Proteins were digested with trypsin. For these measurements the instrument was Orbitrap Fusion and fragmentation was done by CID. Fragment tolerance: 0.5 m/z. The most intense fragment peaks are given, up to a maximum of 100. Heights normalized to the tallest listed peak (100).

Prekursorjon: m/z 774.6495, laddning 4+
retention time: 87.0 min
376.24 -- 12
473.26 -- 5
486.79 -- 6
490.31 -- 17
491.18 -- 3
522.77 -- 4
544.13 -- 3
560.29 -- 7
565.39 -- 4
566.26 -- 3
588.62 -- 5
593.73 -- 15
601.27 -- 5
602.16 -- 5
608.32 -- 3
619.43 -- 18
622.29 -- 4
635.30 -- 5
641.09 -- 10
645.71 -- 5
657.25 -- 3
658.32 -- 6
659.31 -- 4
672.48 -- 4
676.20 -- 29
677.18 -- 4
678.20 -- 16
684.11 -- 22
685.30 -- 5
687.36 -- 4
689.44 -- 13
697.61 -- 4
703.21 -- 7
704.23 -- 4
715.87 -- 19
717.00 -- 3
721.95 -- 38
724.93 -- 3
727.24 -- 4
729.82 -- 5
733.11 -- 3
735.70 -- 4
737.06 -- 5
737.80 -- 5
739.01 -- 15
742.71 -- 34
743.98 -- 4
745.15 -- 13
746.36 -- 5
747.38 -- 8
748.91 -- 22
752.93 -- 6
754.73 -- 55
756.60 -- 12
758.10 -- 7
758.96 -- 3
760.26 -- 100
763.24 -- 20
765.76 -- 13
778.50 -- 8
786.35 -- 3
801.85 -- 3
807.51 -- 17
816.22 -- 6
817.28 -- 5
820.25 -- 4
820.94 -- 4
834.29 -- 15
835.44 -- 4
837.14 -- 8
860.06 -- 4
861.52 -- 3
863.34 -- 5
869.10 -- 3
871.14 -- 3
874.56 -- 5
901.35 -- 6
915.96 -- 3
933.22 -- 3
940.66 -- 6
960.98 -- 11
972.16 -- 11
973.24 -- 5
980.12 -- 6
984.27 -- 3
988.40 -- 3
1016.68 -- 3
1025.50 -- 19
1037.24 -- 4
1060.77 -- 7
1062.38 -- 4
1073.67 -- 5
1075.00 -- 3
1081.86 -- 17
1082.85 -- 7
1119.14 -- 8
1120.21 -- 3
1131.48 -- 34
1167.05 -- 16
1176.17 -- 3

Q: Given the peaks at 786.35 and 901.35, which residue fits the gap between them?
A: Delta = 115.00; match: aspartate (D) (residue mass 115.03).

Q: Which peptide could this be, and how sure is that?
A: (+229.16)-DGPGETDAFGNSEGK(+229.16)ELVASGENK(+229.16), probability 99%

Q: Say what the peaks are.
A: 376.24 is y1; 490.31 is y2; 491.18 is y2 13C; 619.43 is y3; 676.20 is y4; 677.18 is y4 13C; 689.44 is b12++; 763.24 is y5; 786.35 is b6; 834.29 is y6; 835.44 is y6 13C; 901.35 is b7; 960.98 is b15++ or y14++; 1025.50 is b16++; 1081.86 is b17++; 1131.48 is b18++; 1167.05 is b19++

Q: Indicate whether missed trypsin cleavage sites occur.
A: Yes: after K15 (1 in all).

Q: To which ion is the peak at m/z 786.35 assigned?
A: m/z 786.35: b6, the first 6 residues (DGPGET), charge 1+.